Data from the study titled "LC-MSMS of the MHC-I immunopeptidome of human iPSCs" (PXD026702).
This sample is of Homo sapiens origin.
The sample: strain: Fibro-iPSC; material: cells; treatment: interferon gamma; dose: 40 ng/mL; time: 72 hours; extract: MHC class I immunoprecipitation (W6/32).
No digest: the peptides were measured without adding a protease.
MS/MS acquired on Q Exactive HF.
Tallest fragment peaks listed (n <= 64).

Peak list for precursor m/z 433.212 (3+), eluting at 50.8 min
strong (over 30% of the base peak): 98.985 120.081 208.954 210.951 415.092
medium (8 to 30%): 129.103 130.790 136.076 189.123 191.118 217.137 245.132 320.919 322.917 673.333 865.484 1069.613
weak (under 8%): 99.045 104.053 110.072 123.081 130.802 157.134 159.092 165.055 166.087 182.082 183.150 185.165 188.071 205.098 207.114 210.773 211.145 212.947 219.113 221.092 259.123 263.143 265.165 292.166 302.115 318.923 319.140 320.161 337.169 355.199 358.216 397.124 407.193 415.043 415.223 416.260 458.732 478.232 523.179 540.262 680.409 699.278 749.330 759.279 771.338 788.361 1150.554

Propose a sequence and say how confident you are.
FAYKDPEKNW
Match probability: 99%

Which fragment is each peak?
120.08 -> imm(F); 136.08 -> imm(Y); 159.09 -> imm(W); 191.12 -> a2; 205.10 -> y1; 219.11 -> b2; 302.12 -> y2-NH3; 319.14 -> y2; 337.17 -> y5^2; 355.20 -> int. PEK; 407.19 -> int. YKD; 458.73 -> y7^2; 478.23 -> int. AYKD; 540.26 -> y8^2; 673.33 -> y5; 771.34 -> y6-NH3; 788.36 -> y6; 1150.55 -> y9

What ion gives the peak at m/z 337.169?
m/z 337.169 = y5^2; the last 5 residues (PEKNW), charge 2+.

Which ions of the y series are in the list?
y1, y2, y5, y6, y7, y8 and y9.